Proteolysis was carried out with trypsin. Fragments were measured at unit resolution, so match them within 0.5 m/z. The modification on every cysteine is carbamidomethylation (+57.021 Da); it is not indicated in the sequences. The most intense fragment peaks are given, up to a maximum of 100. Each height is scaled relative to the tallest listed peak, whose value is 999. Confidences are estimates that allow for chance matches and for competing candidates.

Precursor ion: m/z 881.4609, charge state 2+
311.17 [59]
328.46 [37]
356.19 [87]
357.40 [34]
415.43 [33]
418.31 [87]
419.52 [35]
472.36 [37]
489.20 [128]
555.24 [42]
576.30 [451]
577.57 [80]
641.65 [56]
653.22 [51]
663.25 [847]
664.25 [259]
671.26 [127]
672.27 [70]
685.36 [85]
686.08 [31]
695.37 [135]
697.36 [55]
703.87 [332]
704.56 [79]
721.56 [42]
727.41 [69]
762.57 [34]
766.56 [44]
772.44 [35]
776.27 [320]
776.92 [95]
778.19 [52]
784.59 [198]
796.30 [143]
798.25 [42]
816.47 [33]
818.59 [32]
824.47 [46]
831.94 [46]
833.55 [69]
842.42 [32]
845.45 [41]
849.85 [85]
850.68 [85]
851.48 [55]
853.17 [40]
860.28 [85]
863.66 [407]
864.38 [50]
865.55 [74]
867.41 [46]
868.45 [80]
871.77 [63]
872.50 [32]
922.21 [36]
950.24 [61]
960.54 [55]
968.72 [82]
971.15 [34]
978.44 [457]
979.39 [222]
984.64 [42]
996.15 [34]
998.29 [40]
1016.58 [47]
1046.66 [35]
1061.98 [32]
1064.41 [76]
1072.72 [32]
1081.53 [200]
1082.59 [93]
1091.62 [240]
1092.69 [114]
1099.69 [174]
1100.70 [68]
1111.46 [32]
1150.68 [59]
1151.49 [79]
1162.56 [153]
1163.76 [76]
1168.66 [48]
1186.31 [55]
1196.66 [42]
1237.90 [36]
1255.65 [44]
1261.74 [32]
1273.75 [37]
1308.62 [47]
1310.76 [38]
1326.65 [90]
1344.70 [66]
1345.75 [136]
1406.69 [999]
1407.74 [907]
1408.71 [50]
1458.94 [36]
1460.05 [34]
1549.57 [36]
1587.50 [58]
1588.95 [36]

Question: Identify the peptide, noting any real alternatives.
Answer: VAGGAPFALTTISSAGGER, 0.99

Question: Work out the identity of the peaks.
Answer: y4 = 418.31 | y5 = 489.20 | y6 = 576.30 | y7 = 663.25 | y8 = 776.27 | y10 = 978.44 | y11 = 1091.62 | y12 = 1162.56 | y14 = 1406.69 | y14 2+ = 703.87 | y17 2+ = 796.30 | b5 = 356.19 | b8 = 671.26 | b9 = 784.59 | b12 = 1099.69 | b14 = 1273.75 | b15 = 1344.70 | y9-NH3 = 860.28 | y10-H2O = 960.54 | b8-H2O = 653.22 | b10-H2O = 867.41 | b12-H2O = 1081.53 | b13-H2O = 1168.66 | b14-H2O = 1255.65 | b15-H2O = 1326.65 | y7 iso1 = 664.25 | b8 iso1 = 672.27 | y10 iso1 = 979.39 | b12-H2O iso1 = 1082.59 | y11 iso1 = 1092.69 | b12 iso1 = 1100.70 | y12 iso1 = 1163.76 | y14 iso1 = 1407.74

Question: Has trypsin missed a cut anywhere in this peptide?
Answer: No missed cleavages.